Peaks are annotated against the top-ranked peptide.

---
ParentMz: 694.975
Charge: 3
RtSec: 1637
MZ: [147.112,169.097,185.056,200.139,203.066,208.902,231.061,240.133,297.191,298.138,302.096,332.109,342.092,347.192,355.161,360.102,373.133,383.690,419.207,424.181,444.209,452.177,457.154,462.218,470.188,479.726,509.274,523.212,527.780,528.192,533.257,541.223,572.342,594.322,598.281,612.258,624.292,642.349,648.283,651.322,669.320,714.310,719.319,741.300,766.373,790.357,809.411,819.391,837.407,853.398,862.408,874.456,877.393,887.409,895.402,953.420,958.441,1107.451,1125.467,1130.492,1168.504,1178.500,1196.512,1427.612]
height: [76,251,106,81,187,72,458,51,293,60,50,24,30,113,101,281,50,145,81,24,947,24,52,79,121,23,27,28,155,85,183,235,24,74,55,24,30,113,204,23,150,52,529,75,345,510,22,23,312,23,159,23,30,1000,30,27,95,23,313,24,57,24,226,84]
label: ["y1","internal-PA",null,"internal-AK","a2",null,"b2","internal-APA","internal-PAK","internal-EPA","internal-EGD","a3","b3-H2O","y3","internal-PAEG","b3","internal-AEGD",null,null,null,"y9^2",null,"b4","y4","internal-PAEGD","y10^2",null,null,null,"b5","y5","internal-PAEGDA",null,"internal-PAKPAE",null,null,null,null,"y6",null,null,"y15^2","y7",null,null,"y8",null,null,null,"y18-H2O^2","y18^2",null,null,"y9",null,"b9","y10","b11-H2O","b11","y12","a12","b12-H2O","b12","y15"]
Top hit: DDEPAKPAEGDAPAADADAEK, probability 99%
Formula: C85H131N23O38; Matched intensity: 79%; Cleavages seen: 15 of 20; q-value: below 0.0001; Organism: Amycolatopsis mediterranei; Neutral mass: 2081.903 Da

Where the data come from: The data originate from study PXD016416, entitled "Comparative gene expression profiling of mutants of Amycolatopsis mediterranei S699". Taxonomy: Amycolatopsis mediterranei S699. Experimental condition: material: cells. The protease used was trypsin. Data acquired on Q Exactive.